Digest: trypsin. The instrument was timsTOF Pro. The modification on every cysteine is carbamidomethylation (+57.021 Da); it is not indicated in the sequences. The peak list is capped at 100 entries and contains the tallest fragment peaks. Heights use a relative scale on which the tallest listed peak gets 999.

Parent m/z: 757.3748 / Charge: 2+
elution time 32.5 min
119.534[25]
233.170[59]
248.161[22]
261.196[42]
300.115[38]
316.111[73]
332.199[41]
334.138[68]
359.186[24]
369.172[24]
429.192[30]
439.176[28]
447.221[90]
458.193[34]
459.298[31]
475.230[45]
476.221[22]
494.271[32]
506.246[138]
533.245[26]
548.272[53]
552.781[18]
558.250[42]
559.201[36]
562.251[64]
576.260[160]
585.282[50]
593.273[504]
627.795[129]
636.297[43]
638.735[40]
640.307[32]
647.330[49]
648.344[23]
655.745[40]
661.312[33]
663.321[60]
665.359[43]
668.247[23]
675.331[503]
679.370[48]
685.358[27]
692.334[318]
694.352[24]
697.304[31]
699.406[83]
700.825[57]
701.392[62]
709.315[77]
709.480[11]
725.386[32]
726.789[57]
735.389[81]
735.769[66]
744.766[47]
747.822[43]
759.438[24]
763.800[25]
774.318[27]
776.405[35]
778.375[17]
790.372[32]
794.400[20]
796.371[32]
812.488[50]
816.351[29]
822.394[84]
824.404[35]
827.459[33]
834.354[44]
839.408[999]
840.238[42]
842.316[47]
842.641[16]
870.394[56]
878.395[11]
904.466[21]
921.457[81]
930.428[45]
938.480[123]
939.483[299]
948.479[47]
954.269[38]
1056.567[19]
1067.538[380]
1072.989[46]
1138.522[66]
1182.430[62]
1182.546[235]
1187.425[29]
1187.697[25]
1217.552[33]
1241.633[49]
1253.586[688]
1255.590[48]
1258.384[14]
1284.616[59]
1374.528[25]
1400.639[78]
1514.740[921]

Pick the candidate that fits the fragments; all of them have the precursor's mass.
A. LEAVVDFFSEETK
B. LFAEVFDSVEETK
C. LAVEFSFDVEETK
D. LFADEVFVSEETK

D
b and y ions matched to peaks: 6 for A, 9 for B, 6 for C and 17 for D.

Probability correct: 99%
Ion assignments: 248.161 is y2+ | 316.111 is int. ADE | 332.199 is b3+ | 334.138 is int. FAD | 359.186 is y3-H2O+ | 447.221 is b4+ | 506.246 is y4+ | 548.272 is a5+ | 558.250 is b5-H2O+ | 576.260 is b5+ | 593.273 is y5+ | 675.331 is b6+ | 692.334 is y6+ | 700.825 is y12++ | 794.400 is a7+ | 822.394 is b7+ | 839.408 is y7+ | 921.457 is b8+ | 938.480 is y8+ | 1067.538 is y9+ | 1182.546 is y10+ | 1253.586 is y11+ | 1400.639 is y12+